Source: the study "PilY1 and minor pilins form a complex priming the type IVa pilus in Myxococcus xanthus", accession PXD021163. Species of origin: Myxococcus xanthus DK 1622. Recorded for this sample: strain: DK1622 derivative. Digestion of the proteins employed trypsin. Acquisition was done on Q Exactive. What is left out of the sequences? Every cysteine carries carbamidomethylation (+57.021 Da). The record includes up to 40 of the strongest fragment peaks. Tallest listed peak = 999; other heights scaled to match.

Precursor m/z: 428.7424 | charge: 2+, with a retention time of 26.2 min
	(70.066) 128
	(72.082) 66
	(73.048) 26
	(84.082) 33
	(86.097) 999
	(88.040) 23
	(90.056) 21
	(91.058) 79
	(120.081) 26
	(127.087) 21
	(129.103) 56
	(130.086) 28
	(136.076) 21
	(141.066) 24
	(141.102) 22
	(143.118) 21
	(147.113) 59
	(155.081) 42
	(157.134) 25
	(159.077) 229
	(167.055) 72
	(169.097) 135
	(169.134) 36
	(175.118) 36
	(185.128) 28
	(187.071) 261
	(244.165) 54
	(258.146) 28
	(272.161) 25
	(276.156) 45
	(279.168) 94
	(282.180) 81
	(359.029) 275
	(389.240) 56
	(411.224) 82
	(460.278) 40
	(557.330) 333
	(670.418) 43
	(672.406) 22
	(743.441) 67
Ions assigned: 147.113 (y1), 276.156 (y2), 389.240 (y3), 460.278 (y4), 557.330 (y5), 279.168 (y5^2+), 670.418 (y6), 187.071 (b2), 129.103 (y1-H2O), 130.086 (y1-NH3), 258.146 (y2-H2O), 88.040 (a1), 159.077 (a2), 272.161 (a3), 141.102 (PA-CO internal), 157.134 (AL-CO internal), 169.097 (PA internal), 185.128 (AL internal), 282.180 (ALP internal), 411.224 (PALE internal), 70.066 (imm. P), 84.082 (imm. K-NH3), 86.097 (imm. L/I)
Candidates:
1. DALPALEK (confidence 99%)
Explained intensity: 76%
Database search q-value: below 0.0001
Taxon: Myxococcus xanthus
Residues whose order the peaks leave open: D1-A2